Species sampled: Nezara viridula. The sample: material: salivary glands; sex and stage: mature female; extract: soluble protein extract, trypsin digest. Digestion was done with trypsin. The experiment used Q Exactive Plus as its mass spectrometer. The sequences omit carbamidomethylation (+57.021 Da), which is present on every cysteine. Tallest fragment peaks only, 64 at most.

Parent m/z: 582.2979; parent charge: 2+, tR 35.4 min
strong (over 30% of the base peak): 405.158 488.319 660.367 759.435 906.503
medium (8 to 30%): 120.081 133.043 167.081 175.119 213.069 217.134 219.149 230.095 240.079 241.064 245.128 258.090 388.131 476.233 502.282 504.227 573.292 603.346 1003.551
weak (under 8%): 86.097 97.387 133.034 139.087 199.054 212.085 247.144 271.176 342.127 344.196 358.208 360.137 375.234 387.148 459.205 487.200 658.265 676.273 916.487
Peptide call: CPFVGDISIR
Match probability: 99%
Precursor mass error: +0.7 ppm | Matched intensity: 89% | Bond coverage: 8 of 9 | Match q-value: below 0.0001 | Source protein: Small ribosomal subunit protein uS17 (NEZAVI_LOCUS770, A0A9P0E3H3) | Location: 54-63 | Observed mass: 1162.581 Da
What each peak is: [(86.097, "imm(L/I)"), (120.081, "imm(F)"), (133.043, "a1"), (175.119, "y1"), (217.134, "internal PF-CO"), (219.149, "internal FV-CO"), (230.095, "a2"), (240.079, "b2-H2O"), (245.128, "internal PF"), (247.144, "internal FV"), (258.090, "b2"), (271.176, "y2-NH3"), (344.196, "internal PFV"), (358.208, "y3-NH3"), (375.234, "y3"), (387.148, "b3-H2O"), (405.158, "b3"), (476.233, "a4"), (488.319, "y4"), (502.282, "y9++"), (504.227, "b4"), (573.292, "p-H2O++"), (603.346, "y5"), (658.265, "b6-H2O"), (660.367, "y6"), (676.273, "b6"), (759.435, "y7"), (906.503, "y8"), (1003.551, "y9")]